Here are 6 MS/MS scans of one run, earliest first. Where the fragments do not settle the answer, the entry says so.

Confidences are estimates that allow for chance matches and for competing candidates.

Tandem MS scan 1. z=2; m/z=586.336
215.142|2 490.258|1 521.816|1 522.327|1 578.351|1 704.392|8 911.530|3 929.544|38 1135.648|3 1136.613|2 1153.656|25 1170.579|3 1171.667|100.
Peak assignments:
| m/z | ion |
|---|---|
| 490.258 | y4 |
| 704.392 | y6 +TL |
| 929.544 | y8 +PK |
| 521.816 | y9^2 +L |
| 911.530 | y8-18 |
| 215.142 | a2 |
| 1171.667 | prec |
Peptide call: ELPKTLQNTK
Est. probability: 90%
Alternatives: nothing close
Share of listed intensity explained: 82% | From protein: Protein S100-A12 (S100A12, P79105) | Order not shown by the fragments: P3-K4, T5-L6, Q7-K10

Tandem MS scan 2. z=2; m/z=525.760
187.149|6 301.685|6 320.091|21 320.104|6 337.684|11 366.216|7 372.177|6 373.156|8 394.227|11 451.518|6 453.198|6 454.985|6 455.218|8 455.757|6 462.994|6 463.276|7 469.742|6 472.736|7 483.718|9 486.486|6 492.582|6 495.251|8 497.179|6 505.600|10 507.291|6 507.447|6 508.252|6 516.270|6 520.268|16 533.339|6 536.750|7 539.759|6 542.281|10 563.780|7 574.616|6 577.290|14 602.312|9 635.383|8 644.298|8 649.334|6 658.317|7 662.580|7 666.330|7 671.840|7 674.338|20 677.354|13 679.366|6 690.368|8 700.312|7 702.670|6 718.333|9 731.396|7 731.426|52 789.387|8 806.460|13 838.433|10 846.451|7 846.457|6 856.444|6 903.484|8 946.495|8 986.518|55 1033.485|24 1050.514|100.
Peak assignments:
| m/z | ion |
|---|---|
| 533.339 | y5 |
| 731.426 | y7 +PT |
| 366.216 | y7^2 |
| 846.457 | y8 +D |
| 903.484 | y9 +G |
| 320.091 | b3 +M[Oxidation]GD |
| 1050.514 | prec |
Peptide call: M[Oxidation]GDPTSLVSK
Est. probability: 90%
Alternatives: nothing close
Share of listed intensity explained: 28% | From protein: RZ-type domain-containing protein (A0ABI0NQ81) | Order not shown by the fragments: P4-T5, S6-K10

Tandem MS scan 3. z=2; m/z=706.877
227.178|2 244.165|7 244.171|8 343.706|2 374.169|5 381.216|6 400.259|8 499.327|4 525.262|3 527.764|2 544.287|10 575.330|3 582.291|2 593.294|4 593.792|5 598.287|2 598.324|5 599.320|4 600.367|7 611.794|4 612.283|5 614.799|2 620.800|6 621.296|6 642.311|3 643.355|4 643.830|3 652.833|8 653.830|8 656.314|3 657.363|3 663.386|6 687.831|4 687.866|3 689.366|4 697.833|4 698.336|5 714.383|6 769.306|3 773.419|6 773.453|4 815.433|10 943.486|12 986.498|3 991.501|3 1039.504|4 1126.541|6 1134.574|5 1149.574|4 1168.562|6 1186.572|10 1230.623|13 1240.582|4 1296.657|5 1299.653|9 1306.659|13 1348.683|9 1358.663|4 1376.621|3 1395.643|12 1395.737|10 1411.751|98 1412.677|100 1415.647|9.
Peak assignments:
| m/z | ion |
|---|---|
| 381.216 | y3 +AYK |
| 544.287 | y4 +Y |
| 657.363 | y5 +L |
| 714.383 | y6 +G |
| 815.433 | y7 +T |
| 943.486 | y8 +Q |
| 1186.572 | y10 +DQ |
| 593.792 | y10^2 |
| 1299.653 | y11 +L |
| 227.178 | b2 +LL |
| 598.324 | b5 +DQQ |
| 527.764 | y9-17^2 |
| 1168.562 | y10-18 |
Peptide call: LLDQQTGLYAYK
Est. probability: 99%
Alternatives: nothing close
Share of listed intensity explained: 16% | From protein: Phosphatidylcholine transfer protein (PCTP, P02720) | Order not shown by the fragments: D3-Q4, A10-K12

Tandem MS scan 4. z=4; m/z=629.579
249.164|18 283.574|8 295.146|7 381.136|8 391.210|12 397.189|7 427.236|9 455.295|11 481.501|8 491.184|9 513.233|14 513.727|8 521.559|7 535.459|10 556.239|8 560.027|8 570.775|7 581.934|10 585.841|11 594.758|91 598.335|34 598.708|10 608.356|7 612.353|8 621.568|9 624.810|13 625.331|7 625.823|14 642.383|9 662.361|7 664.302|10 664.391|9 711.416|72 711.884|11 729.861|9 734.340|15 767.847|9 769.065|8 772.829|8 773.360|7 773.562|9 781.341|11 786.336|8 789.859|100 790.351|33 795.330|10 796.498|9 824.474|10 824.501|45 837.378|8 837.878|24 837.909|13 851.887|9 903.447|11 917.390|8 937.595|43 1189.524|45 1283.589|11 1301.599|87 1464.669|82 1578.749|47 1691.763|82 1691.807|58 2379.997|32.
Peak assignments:
| m/z | ion |
|---|---|
| 837.378 | y6 |
| 513.233 | y8^2 +TS |
| 594.758 | y9^2 +Y |
| 1301.599 | y10 +L |
| 1464.669 | y11 +Y |
| 789.859 | y12^2 +N |
| 1691.807 | y13 +L |
| 598.335 | b5 |
| 711.416 | b6 +L |
| 824.501 | b7 +L |
| 664.391 | b11^2 |
| 1283.589 | y10-18 |
| 781.341 | y12-17^2 |
Peptide call: VNRLDLLLNYLYTSEEEM[Oxidation]KR
Est. probability: 90%
Alternatives: nothing close
Share of listed intensity explained: 46% | From protein: Caspase-8 (CASP8, Q2LGB8) | Order not shown by the fragments: V1-D5, T13-S14, E15-R20

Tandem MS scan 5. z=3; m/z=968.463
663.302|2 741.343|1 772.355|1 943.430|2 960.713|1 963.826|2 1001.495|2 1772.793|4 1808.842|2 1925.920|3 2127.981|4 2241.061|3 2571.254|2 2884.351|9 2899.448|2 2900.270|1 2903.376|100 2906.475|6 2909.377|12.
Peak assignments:
| m/z | ion |
|---|---|
| 772.355 | y15^2 |
| 943.430 | y18^2 +LDN |
| 2127.981 | y20 +EL |
| 2241.061 | y21 +L |
Peptide call: FGETEVLELLDNGAGADSFKNDGVYSR
Est. probability: 60%
Alternatives: something else, 40%

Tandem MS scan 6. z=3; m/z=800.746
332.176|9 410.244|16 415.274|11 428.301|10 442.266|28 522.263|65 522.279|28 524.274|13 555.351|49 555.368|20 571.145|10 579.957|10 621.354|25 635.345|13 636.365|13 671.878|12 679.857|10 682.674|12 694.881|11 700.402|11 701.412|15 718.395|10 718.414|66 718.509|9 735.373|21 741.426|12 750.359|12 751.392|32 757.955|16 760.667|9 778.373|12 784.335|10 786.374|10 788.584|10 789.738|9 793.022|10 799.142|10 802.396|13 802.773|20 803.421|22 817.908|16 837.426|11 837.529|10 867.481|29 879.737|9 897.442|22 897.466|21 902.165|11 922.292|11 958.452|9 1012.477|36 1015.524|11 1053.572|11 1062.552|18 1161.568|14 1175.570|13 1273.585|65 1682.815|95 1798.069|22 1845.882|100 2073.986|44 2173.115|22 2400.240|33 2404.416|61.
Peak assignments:
| m/z | ion |
|---|---|
| 522.263 | y4 |
| 635.345 | y5 +L |
| 897.442 | y7 +FD |
| 1012.477 | y8 +D |
| 1273.585 | y10 +NF |
| 1682.815 | y14 |
| 1845.882 | y15 +Y |
| 2173.115 | y18 +TLI |
| 442.266 | b4 |
| 555.351 | b5 +I |
| 718.414 | b6 +Y |
| 700.402 | b6-18 |
Peptide call: VQTLIYPALQNFDFDLPSYR
Est. probability: 90%
Alternatives: nothing close
Share of listed intensity explained: 41% | From protein: Arylacetamide deacetylase (AADAC, Q0P5B7) | Order not shown by the fragments: V1-Q2, T3-L4, P7-Q10, N11-F12, F14-D15, P17-R20

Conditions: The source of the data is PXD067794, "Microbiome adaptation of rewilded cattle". Species: Bos taurus. Recorded for this sample: material: feces; setting: rewilded free-ranging herd, forest and coastal foraging; extract: microbial cell protein, in-gel tryptic digest. Digestion protease: trypsin. The instrument was timsTOF Pro.